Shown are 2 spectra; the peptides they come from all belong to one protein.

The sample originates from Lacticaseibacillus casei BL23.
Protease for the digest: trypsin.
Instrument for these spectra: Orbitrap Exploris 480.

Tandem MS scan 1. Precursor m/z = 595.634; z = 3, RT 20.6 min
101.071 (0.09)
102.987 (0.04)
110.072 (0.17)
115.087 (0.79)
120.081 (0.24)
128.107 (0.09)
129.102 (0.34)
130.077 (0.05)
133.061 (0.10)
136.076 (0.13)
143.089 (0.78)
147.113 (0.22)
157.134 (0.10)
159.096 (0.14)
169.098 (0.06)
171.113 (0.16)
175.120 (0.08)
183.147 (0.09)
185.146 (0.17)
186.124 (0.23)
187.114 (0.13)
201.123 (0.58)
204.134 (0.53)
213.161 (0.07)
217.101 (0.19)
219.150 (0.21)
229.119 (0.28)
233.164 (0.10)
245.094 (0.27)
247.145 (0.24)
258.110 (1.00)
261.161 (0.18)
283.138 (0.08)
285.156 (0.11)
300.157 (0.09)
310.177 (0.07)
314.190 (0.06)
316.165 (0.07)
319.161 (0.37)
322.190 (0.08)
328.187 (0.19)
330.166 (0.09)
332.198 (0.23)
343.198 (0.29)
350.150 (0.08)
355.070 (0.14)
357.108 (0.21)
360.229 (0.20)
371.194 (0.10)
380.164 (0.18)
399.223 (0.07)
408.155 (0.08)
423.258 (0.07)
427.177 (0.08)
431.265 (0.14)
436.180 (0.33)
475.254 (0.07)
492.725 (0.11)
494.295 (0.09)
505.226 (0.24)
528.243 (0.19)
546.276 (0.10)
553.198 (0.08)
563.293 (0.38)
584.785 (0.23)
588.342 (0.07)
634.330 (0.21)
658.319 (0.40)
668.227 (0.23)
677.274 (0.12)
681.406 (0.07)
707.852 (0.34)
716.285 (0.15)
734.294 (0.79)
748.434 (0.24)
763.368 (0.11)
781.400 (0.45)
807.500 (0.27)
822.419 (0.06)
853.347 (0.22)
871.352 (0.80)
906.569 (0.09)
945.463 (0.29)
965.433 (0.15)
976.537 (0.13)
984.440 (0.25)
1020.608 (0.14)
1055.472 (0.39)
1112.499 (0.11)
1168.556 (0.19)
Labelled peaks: 147.113 is y1 +K, 204.134 is y2 +G, 319.161 is y3 +N[+0.9840], 505.226 is y5 +GE, 677.274 is y7 +GD, 734.294 is y8 +G, 871.352 is y9 +H, 436.180 is y9^2, 984.440 is y10 +L, 492.725 is y10^2, 1055.472 is y11 +A, 528.243 is y11^2, 1168.556 is y12 +L, 584.785 is y12^2, 658.319 is y13^2 +F, 707.852 is y14^2 +V, 258.110 is b3 +AAD, 371.194 is b4 +I, 129.102 is y1-H2O, 186.124 is y2-H2O, 716.285 is y8-H2O, 853.347 is y9-H2O, 427.177 is y9-H2O^2, 115.087 is a2, 343.198 is a4, 201.123 is DI-CO internal, 213.161 is IV internal, 219.150 is VF-CO internal, 229.119 is DI internal, 233.164 is FL-CO internal, 247.145 is VF internal, 261.161 is FL internal, 300.157 is ADI internal, 322.190 is ALH internal, 328.187 is DIV internal, 332.198 is FLA internal, 360.229 is IVF internal, 399.223 is ADIV internal, 431.265 is VFLA internal, 475.254 is DIVF internal, 110.072 is immonium H, 120.081 is immonium F
Hits:
  AADIVFLALHGGDGEN[+0.9840]GK [99%]

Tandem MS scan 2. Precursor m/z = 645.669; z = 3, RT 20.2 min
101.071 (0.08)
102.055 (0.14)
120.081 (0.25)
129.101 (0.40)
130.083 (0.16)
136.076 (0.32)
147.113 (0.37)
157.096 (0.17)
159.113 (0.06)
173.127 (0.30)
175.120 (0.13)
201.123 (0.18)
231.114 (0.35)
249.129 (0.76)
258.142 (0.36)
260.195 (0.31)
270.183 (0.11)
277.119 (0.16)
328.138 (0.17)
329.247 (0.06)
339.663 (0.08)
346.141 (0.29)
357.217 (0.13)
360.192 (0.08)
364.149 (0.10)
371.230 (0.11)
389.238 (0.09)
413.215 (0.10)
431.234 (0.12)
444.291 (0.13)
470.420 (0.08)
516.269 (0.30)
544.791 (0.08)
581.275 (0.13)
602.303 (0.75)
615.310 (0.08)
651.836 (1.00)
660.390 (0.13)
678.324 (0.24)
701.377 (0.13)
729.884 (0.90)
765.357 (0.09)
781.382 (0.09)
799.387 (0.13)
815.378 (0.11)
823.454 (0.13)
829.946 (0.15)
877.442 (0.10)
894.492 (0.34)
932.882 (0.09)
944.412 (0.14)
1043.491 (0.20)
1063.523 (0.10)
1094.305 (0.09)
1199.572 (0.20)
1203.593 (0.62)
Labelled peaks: 147.113 is y1 +K, 260.195 is y2 +I, 389.238 is y3 +E, 660.390 is y6 +SAI, 823.454 is y7 +Y, 894.492 is y8 +A, 544.791 is y10^2 +GH, 1203.593 is y11 +N[+0.9840], 602.303 is y11^2, 651.836 is y12^2 +V, 701.377 is y13^2 +V, 729.884 is y14^2 +G, 829.946 is y16^2 +SL, 277.119 is b2 +EF, 364.149 is b3 +S, 129.101 is y1-H2O, 371.230 is y3-H2O, 346.141 is b3-H2O, 615.310 is b6-H2O, 765.357 is b15-NH3^2, 102.055 is a1, 157.096 is GV internal, 173.127 is SL-CO internal, 201.123 is SL internal, 258.142 is SLG internal, 270.183 is LGV internal, 120.081 is immonium F, 136.076 is immonium Y
Hits:
  EFSLGVVN[+0.9840]GHAYSAIEIK [99%]

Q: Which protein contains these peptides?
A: D-alanine--D-alanine ligase (ddl, B3W7C1).

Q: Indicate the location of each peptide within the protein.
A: AADIVFLALHGGDGENGK (98-115), EFSLGVVNGHAYSAIEIK (223-240).

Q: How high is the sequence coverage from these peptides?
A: 36 of 357 residues, which is 10%.